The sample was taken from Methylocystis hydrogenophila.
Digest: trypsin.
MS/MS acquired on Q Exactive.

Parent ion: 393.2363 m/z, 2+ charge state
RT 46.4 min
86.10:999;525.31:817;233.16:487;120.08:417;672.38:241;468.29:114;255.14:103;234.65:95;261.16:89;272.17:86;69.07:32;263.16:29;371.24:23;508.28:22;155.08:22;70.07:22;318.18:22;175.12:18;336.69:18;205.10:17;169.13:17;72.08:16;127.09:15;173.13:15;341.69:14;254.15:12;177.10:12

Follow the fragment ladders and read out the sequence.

The neutral mass is 784.458 Da for the 2+ precursor at m/z 393.2363.

y ions in order from the C-terminus, measured from water plus a proton (19.018):
y1 175.12: +156.10 = R
y2 272.17: +97.05 = P
y3 371.24: +99.07 = V
y4 468.29: +97.05 = P
y5 525.31: +57.02 = G
y6 672.38: +147.07 = F
Final y -> MH+: 113.09 = L/I

b ladder, starting at 1.007 for a proton, read from the N-terminus:
b2 261.16: +260.15 = a gap that fits F + L/I (order open)
b3 318.18: +57.02 = G

For the matched peptide, IFGPVPR, the calculated mass is 784.460 Da. The mass differences alone cannot distinguish L from I.

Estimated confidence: 99%
Matched peaks: 70.07 is imm P | 72.08 is imm V | 86.10 is imm L/I | 120.08 is imm F | 127.09 is GP-CO internal | 155.08 is GP internal | 175.12 is y1 | 177.10 is FG-CO internal | 205.10 is FG internal | 233.16 is a2 | 234.65 is y4++ | 254.15 is GPV internal | 255.14 is y2-NH3 | 261.16 is b2 | 263.16 is y5++ | 272.17 is y2 | 318.18 is b3 | 336.69 is y6++ | 371.24 is y3 | 468.29 is y4 | 508.28 is y5-NH3 | 525.31 is y5 | 672.38 is y6